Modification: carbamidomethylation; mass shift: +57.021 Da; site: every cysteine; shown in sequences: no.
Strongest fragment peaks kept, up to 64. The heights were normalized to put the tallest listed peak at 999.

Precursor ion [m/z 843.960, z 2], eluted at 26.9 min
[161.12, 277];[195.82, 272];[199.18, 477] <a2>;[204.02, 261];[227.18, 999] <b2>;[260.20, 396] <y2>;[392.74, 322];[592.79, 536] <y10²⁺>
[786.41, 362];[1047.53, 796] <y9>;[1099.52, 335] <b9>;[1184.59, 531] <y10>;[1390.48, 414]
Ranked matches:
1. LLIYHSEENINTLK, 0.90
Mods: none | Molecular formula: C76H123N19O24 | Explained intensity: 68% | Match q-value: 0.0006 | Observed mass: 1685.905 Da | Order taken from the database: I3-Y4, S6-N9, I10-T12, L13-K14

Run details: Conditions of this sample: organism: Plasmodium falciparum; strain: NF54; extract: streptavidin pull-down of biotinylated proteins; method: nanoLC-MS/MS Orbitrap Exploris 480 DDA positive mode. enzyme=trypsin. Fragmentation | HCD.